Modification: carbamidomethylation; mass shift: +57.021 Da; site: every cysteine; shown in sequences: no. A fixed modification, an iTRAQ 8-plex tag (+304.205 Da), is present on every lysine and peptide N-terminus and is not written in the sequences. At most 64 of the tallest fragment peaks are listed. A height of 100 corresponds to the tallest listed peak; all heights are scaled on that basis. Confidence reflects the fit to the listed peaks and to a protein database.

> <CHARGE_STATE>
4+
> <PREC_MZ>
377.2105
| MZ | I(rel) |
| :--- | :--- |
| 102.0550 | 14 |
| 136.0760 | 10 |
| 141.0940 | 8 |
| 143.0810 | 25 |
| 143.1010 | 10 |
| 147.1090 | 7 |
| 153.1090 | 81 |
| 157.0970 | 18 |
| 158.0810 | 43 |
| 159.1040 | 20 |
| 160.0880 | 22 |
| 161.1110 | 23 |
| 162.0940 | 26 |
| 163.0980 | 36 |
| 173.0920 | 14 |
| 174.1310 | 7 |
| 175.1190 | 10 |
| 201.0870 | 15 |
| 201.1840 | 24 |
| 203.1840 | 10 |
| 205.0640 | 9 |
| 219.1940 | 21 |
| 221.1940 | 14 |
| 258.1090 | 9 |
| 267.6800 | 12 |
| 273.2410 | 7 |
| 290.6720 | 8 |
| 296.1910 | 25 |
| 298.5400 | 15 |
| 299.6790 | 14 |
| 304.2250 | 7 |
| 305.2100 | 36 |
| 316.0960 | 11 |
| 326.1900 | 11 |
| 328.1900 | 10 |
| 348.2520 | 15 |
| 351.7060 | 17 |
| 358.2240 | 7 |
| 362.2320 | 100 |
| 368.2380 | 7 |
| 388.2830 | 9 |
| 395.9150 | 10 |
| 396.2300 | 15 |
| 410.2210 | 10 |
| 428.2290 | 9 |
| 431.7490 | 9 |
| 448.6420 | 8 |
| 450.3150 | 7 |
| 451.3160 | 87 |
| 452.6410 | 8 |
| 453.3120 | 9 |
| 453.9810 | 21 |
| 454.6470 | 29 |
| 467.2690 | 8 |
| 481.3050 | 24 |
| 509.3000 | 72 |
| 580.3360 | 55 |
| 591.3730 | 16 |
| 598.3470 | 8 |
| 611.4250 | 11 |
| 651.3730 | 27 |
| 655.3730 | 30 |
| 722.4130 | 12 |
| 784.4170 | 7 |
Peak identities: y1 at 451.32, y2 at 598.35, y2++ at 299.68, y3 at 655.37, y3++ at 328.19, y4 at 784.42, y5++ at 428.23, b1 at 362.23, b2 at 509.30, b3 at 580.34, b4 at 651.37, b5 at 722.41, y2-CH4SO++ at 267.68, y3-CH4SO at 591.37, y3-CH4SO++ at 296.19, y5-CH4SO++ at 396.23, a2 at 481.31, internal AEG at 258.11, immonium E at 102.06, cleaved tag at 305.21
Best hit: GFAAAEGM(ox)K
Probability: 99%
Alternatives: none close
Modified residues: oxidation on M8 | Precursor mass error: -2.7 ppm | Bonds covered: 8 of 8 | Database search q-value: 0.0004 | Protein's organism: Phaeodactylum tricornutum | Neutral mass: 1504.813 Da

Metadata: The analysed material came from Phaeodactylum tricornutum. Experimental condition: material: cells. Protease: trypsin. Mass spectrometer used: LTQ Orbitrap Velos.